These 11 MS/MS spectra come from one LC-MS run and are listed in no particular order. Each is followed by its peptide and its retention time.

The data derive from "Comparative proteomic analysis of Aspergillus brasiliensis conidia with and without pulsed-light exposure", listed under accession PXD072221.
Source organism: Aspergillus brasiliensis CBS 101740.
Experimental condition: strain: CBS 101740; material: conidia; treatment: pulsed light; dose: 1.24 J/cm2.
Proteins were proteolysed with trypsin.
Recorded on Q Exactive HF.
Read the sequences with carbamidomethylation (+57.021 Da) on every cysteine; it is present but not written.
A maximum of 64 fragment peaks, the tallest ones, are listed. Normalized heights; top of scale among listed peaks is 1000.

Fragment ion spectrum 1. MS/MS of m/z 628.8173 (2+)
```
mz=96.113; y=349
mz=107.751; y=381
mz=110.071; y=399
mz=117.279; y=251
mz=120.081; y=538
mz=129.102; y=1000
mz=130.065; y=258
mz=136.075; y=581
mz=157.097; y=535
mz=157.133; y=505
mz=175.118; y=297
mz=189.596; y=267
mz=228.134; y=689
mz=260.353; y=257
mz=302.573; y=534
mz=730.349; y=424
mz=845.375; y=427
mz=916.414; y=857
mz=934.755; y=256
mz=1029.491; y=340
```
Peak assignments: 175.118 [y_1 +R]; 730.349 [y_6]; 845.375 [y_7 +D]; 916.414 [y_8 +A]; 1029.491 [y_9 +L]; 157.097 [b_2 +GV]; 228.134 [b_3 +A]; 129.102 [a_2]; 120.081 [imm(F)]; 136.075 [imm(Y)]
Leading candidate: GVALADSASFYR 99%
Recorded at 48.5 min

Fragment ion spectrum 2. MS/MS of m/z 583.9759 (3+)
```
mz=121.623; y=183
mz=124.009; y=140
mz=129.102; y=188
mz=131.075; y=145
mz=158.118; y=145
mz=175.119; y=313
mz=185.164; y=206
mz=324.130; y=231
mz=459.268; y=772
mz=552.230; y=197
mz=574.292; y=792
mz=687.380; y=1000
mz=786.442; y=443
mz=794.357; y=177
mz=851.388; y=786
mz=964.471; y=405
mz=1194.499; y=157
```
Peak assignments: 175.119 [y_1 +R]; 459.268 [y_4 +GQV]; 574.292 [y_5 +D]; 687.380 [y_6 +L]; 786.442 [y_7 +V]; 324.130 [b_3 +DAH]; 851.388 [b_8]; 964.471 [b_9 +L]
Leading candidate: DAHLDLEGLVLDGQVR 99%
Recorded at 75.8 min

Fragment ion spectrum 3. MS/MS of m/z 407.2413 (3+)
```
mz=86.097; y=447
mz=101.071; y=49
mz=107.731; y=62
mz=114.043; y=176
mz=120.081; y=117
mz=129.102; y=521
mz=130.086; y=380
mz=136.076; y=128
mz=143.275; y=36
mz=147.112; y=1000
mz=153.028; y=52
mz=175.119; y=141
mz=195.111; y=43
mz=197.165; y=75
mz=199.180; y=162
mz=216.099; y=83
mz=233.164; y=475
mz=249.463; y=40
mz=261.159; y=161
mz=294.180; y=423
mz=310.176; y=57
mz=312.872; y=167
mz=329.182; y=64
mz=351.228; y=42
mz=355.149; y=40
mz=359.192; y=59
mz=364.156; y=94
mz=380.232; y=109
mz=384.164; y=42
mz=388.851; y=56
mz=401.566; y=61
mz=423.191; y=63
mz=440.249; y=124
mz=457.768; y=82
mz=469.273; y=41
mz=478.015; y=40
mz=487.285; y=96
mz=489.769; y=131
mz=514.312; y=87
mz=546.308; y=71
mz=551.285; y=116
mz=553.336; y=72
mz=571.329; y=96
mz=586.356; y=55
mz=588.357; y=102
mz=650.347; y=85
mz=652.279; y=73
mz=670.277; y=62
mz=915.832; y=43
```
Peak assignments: 147.112 [y_1 +K]; 423.191 [y_3 +M(+15.99)E]; 551.285 [y_4 +K]; 650.347 [y_5 +V]; 489.769 [y_8 2+ +SQL]; 546.308 [y_9 2+ +L]; 129.102 [y_1-H2O]; 130.086 [y_1-NH3]; 359.192 [y_3-CH4SO]; 487.285 [y_4-CH4SO]; 586.356 [y_5-CH4SO]; 457.768 [y_8-CH4SO 2+]; 514.312 [y_9-CH4SO 2+]; 440.249 [b_4-NH3]; 553.336 [b_5-NH3]; 401.566 [precursor-NH3 3+]; 329.182 [int. LSQ]; 86.097 [imm(L/I)]; 101.071 [imm(Q)]
Leading candidate: KLSQLVKM(+15.99)EK 99%
Recorded at 9.0 min

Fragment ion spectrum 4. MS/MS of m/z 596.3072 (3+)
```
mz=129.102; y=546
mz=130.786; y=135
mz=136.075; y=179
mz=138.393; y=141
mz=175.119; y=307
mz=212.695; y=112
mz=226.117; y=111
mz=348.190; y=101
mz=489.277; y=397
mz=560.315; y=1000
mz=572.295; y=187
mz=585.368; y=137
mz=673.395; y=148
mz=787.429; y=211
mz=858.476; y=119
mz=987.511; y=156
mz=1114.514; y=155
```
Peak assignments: 175.119 [y_1 +R]; 489.277 [y_4 +SVQ]; 560.315 [y_5 +A]; 673.395 [y_6 +I]; 787.429 [y_7 +N]; 858.476 [y_8 +A]; 987.511 [y_9 +E]; 572.295 [b_5]; 1114.514 [b_10]; 226.117 [int. QP]
Leading candidate: TDKVQPMEANIASVQR 99%
Recorded at 32.4 min

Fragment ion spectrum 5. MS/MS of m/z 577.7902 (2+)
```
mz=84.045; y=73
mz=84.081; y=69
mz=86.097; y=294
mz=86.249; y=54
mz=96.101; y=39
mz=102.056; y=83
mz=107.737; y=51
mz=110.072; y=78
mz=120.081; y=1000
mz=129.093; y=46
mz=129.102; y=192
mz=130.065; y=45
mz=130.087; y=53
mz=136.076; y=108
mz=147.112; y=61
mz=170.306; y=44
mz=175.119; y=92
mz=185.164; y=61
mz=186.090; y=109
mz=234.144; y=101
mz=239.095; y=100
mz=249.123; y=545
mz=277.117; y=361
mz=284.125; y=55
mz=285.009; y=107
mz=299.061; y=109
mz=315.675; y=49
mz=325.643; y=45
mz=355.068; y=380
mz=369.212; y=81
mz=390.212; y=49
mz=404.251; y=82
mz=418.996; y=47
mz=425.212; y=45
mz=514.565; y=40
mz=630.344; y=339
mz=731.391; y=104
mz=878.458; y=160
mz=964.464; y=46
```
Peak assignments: 147.112 [y_1 +K]; 234.144 [y_2 +S]; 404.251 [y_4 +GI]; 630.344 [y_6 +PE]; 315.675 [y_6 2+]; 731.391 [y_7 +T]; 878.458 [y_8 +F]; 277.117 [b_2 +FE]; 129.102 [y_1-H2O]; 130.087 [y_1-NH3]; 249.123 [a_2]; 284.125 [int. PEG]; 84.045 [imm(E-H2O)]; 84.081 [imm(K-NH3)]; 86.097 [imm(L/I)]; 102.056 [imm(E)]; 120.081 [imm(F)]
Leading candidate: FEFTPEGISK 99%
Recorded at 54.5 min

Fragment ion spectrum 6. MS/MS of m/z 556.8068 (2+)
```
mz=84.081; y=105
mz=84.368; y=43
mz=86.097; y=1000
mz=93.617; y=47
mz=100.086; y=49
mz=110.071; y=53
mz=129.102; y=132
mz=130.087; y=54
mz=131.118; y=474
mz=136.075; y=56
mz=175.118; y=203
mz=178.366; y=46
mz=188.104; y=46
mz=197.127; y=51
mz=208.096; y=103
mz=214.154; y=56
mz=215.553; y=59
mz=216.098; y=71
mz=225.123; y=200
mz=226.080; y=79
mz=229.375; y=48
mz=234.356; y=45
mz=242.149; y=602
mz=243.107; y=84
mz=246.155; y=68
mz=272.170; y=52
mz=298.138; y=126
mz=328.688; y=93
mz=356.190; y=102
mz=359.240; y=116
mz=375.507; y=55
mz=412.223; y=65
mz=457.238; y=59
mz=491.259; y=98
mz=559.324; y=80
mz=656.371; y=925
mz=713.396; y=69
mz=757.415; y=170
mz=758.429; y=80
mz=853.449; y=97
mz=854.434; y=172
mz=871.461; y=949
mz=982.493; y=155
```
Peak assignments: 175.118 [y_1 +R]; 246.155 [y_2 +A]; 359.240 [y_3 +I]; 559.324 [y_5 +AE]; 656.371 [y_6 +P]; 328.688 [y_6 2+]; 757.415 [y_7 +T]; 871.461 [y_8 +N]; 242.149 [b_2 +LQ]; 356.190 [b_3 +N]; 457.238 [b_4 +T]; 853.449 [y_8-H2O]; 854.434 [y_8-NH3]; 982.493 [y_9-NH3]; 491.259 [y_9-H2O 2+]; 225.123 [b_2-NH3]; 214.154 [a_2]; 188.104 [int. NT-CO]; 216.098 [int. NT]; 243.107 [int. QN]; 298.138 [int. PAE]; 86.097 [imm(L/I)]
Leading candidate: LQNTPAEIAR 99%
Recorded at 21.7 min

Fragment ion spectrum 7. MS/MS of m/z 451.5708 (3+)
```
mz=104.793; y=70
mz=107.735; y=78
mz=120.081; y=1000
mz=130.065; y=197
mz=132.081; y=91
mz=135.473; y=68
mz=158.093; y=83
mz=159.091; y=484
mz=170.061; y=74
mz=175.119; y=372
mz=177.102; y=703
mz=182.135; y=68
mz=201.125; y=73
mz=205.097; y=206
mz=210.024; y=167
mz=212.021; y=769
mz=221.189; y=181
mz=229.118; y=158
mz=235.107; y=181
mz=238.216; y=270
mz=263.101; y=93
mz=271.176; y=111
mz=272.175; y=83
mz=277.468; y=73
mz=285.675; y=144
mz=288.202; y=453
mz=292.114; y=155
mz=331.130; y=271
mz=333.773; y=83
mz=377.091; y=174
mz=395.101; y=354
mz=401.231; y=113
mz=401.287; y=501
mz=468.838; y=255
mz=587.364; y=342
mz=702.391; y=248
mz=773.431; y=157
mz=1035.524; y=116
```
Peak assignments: 175.119 [y_1 +R]; 288.202 [y_2 +I]; 401.287 [y_3 +L]; 587.364 [y_4 +W]; 702.391 [y_5 +D]; 773.431 [y_6 +A]; 1035.524 [y_8 +DF]; 205.097 [b_2 +GF]; 158.093 [y_1-NH3]; 271.176 [y_2-NH3]; 285.675 [y_4-NH3 2+]; 177.102 [a_2]; 201.125 [int. LD-CO]; 229.118 [int. LD]; 235.107 [int. DF-CO]; 263.101 [int. DF]; 120.081 [imm(F)]; 159.091 [imm(W)]
Leading candidate: GFLDFADWLIR 99%
Recorded at 90.4 min

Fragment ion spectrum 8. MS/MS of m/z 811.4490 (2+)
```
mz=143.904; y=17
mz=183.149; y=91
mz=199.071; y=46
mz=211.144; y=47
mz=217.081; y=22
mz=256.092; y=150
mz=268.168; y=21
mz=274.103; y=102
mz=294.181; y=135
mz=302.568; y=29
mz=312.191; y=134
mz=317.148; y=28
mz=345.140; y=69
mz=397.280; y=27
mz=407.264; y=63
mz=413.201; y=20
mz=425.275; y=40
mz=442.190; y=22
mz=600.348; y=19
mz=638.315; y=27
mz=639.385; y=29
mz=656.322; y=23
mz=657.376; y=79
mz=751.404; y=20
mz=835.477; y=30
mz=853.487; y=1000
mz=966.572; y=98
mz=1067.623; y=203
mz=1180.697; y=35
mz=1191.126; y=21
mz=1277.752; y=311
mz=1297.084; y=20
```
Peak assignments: 600.348 [y_6]; 657.376 [y_7 +G]; 853.487 [y_9 +PV]; 966.572 [y_10 +I]; 1067.623 [y_11 +T]; 1180.697 [y_12 +I]; 1277.752 [y_13 +P]; 639.385 [y_13 2+]; 217.081 [b_2 +DT]; 274.103 [b_3 +G]; 345.140 [b_4 +A]; 442.190 [b_5 +P]; 656.322 [b_7 +IT]; 835.477 [y_9-H2O]; 199.071 [b_2-H2O]; 256.092 [b_3-H2O]; 638.315 [b_7-H2O]; 751.404 [b_8-H2O]; 317.148 [a_4]; 183.149 [int. PI-CO]; 211.144 [int. PI]; 294.181 [int. PIT-H2O]; 312.191 [int. PIT]; 425.275 [int. PITI]
Leading candidate: DTGAPITIPVGPGTLGR 99%
Recorded at 71.5 min

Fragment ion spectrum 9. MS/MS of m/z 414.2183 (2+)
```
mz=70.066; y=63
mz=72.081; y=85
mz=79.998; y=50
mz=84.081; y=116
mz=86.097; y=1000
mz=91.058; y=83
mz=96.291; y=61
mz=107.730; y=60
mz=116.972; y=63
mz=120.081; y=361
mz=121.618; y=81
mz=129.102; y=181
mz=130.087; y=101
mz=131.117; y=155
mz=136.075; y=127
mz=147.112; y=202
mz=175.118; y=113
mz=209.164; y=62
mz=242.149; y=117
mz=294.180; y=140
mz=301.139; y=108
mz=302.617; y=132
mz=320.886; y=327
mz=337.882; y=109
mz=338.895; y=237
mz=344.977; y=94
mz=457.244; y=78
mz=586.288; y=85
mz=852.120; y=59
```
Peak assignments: 147.112 [y_1 +K]; 294.180 [y_2 +F]; 457.244 [y_3 +Y]; 586.288 [y_4 +E]; 242.149 [b_3 +AAV]; 129.102 [y_1-H2O]; 130.087 [y_1-NH3]; 72.081 [imm(V)]; 84.081 [imm(K-NH3)]; 120.081 [imm(F)]; 136.075 [imm(Y)]
Leading candidate: AAVEYFK 98%
Recorded at 27.6 min

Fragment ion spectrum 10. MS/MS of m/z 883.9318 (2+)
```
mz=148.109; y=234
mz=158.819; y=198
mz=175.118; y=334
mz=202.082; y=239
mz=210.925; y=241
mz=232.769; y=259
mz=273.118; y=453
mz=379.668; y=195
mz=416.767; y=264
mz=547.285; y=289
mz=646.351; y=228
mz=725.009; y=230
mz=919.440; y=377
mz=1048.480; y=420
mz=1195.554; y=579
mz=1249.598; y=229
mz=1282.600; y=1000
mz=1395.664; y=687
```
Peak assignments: 175.118 [y_1 +R]; 547.285 [y_5]; 646.351 [y_6 +V]; 919.440 [y_9 +TGD]; 1048.480 [y_10 +E]; 1195.554 [y_11 +F]; 1282.600 [y_12 +S]; 1395.664 [y_13 +L]; 202.082 [b_3 +GSG]; 273.118 [b_4 +A]
Leading candidate: GSGAVLSFETGDVGVSER 99%
Recorded at 57.1 min

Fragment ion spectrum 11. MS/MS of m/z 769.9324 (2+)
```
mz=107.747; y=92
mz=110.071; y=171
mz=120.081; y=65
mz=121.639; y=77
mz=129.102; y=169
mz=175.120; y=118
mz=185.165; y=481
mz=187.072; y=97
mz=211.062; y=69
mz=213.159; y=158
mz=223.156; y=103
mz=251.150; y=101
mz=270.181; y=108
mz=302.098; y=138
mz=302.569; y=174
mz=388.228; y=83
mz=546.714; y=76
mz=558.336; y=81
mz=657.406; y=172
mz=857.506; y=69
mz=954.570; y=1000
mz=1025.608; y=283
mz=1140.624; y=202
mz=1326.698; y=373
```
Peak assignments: 175.120 [y_1 +R]; 388.228 [y_3 +NV]; 558.336 [y_5 +AV]; 657.406 [y_6 +V]; 857.506 [y_8 +SI]; 954.570 [y_9 +P]; 1025.608 [y_10 +A]; 1140.624 [y_11 +D]; 1326.698 [y_13 +GE]; 213.159 [b_2 +LV]; 270.181 [b_3 +G]; 185.165 [a_2]; 187.072 [int. GE]; 302.098 [int. GED]
Leading candidate: LVGEDAPSIVAVNVR 99%
Recorded at 56.9 min